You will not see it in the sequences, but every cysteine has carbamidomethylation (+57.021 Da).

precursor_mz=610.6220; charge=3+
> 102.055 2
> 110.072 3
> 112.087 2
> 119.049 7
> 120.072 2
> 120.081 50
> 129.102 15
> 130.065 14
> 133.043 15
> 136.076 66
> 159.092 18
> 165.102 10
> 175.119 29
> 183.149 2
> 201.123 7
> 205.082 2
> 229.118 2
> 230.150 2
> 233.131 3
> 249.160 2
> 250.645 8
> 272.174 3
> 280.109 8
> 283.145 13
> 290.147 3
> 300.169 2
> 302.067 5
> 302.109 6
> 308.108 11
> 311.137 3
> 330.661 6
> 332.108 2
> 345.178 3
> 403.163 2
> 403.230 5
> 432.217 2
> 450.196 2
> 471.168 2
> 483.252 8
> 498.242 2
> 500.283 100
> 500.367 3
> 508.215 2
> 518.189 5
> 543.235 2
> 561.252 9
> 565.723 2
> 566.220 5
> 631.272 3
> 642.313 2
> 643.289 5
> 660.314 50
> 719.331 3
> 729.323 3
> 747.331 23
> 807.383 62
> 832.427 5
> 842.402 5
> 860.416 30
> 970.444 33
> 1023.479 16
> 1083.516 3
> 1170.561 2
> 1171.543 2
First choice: TKDSEWLYFCPLDR [0.99]
Calculated monoisotopic mass: 1828.8454 Da
Precursor error: -0.7 ppm
Intensity explained: 85%
Bond coverage: 11 of 13
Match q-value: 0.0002
Peaks accounted for:
> 102.055 2 (imm. E)
> 110.072 3 (?)
> 112.087 2 (imm. R-NH3)
> 119.049 7 (?)
> 120.072 2 (?)
> 120.081 50 (imm. F)
> 129.102 15 (?)
> 130.065 14 (?)
> 133.043 15 (imm. C(cam))
> 136.076 66 (imm. Y)
> 159.092 18 (imm. W)
> 165.102 10 (?)
> 175.119 29 (y1)
> 183.149 2 (?)
> 201.123 7 (internal LD-CO)
> 205.082 2 (?)
> 229.118 2 (internal LD)
> 230.150 2 (b2)
> 233.131 3 (?)
> 249.160 2 (?)
> 250.645 8 (y4++)
> 272.174 3 (internal WL-CO)
> 280.109 8 (internal FC-CO)
> 283.145 13 (internal YF-CO)
> 290.147 3 (y2)
> 300.169 2 (internal WL)
> 302.067 5 (?)
> 302.109 6 (?)
> 308.108 11 (internal FC)
> 311.137 3 (internal YF)
> 330.661 6 (y5++)
> 332.108 2 (internal DSE)
> 345.178 3 (b3)
> 403.163 2 (internal SEW)
> 403.230 5 (y3)
> 432.217 2 (?)
> 450.196 2 (?)
> 471.168 2 (internal YFC)
> 483.252 8 (y4-NH3)
> 498.242 2 (?)
> 500.283 100 (y4)
> 500.367 3 (?)
> 508.215 2 (?)
> 518.189 5 (internal DSEW)
> 543.235 2 (?)
> 561.252 9 (b5)
> 565.723 2 (?)
> 566.220 5 (?)
> 631.272 3 (?)
> 642.313 2 (?)
> 643.289 5 (y5-NH3)
> 660.314 50 (y5)
> 719.331 3 (a6)
> 729.323 3 (b6-H2O)
> 747.331 23 (b6)
> 807.383 62 (y6)
> 832.427 5 (?)
> 842.402 5 (b7-H2O)
> 860.416 30 (b7)
> 970.444 33 (y7)
> 1023.479 16 (b8)
> 1083.516 3 (?)
> 1170.561 2 (?)
> 1171.543 2 (?)

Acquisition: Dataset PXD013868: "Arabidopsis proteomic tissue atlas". Origin (species): Arabidopsis thaliana. Sample details: strain: Columbia-0; genotype: wild type. Digestion: trypsin. The mass spectrometer used was Q Exactive HF, with HCD as the fragmentation method.